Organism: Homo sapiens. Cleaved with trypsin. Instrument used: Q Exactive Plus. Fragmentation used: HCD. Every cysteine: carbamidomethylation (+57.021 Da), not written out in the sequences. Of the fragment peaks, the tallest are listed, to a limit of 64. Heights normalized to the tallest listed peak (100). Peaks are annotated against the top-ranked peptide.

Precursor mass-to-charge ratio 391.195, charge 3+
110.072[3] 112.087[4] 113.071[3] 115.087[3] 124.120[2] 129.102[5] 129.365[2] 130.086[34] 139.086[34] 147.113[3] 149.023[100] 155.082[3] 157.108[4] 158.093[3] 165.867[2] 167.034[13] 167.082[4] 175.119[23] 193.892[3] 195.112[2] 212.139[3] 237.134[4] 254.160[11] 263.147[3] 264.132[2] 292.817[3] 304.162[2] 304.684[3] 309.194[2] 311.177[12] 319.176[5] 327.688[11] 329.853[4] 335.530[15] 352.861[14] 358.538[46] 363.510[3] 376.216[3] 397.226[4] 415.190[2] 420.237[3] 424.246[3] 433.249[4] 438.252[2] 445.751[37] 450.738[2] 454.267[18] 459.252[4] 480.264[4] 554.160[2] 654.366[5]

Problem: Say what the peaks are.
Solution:
175.12 y1
304.16 y2
654.37 y5
327.69 y5²⁺
454.27 y7²⁺
335.53 y8³⁺
157.11 y1-H2O
158.09 y1-NH3
319.18 y5-NH3²⁺
397.23 y6-NH3²⁺
445.75 y7-NH3²⁺
167.08 b2-H3PO4
264.13 b3-H3PO4
420.24 b4-H3PO4
358.54 precursor-H3PO4³⁺
112.09 immonium R-NH3

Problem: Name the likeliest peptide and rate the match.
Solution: S(+79.97)PPRPPRER (prob. 0.98)